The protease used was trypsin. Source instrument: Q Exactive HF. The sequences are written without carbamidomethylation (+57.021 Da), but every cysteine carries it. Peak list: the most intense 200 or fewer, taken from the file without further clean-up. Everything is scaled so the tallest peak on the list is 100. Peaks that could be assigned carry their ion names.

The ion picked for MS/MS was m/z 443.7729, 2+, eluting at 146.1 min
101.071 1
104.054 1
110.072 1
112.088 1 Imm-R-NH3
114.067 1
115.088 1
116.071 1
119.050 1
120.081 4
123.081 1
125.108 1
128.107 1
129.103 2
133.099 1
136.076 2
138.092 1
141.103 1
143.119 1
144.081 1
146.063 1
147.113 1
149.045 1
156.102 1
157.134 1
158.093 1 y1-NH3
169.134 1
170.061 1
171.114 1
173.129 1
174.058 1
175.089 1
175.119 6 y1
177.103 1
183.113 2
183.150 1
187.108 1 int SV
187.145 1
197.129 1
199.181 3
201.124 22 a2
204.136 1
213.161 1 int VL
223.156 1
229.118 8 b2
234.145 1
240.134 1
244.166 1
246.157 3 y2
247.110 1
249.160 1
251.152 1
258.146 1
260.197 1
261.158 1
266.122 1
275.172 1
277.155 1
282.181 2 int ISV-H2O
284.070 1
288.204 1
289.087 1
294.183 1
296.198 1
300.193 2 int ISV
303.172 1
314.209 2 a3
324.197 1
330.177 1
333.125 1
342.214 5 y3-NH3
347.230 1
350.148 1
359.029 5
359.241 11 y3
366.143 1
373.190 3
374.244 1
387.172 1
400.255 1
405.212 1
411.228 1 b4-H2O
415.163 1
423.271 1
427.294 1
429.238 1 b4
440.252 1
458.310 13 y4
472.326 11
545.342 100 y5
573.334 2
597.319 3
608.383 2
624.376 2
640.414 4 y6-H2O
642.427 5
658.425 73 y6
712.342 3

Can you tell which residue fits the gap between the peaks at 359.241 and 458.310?
The match is valine (V): gap 99.069, residue mass 99.068.

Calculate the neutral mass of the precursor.
Applying (m/z − 1.00728) × 2 yields 885.531 Da.

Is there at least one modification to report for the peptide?
Modifications to report: none.

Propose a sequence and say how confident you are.
DLISVLAR
Probability correct: 0.99

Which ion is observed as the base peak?
m/z 545.342 is y5: the last 5 residues (SVLAR), charge 1+.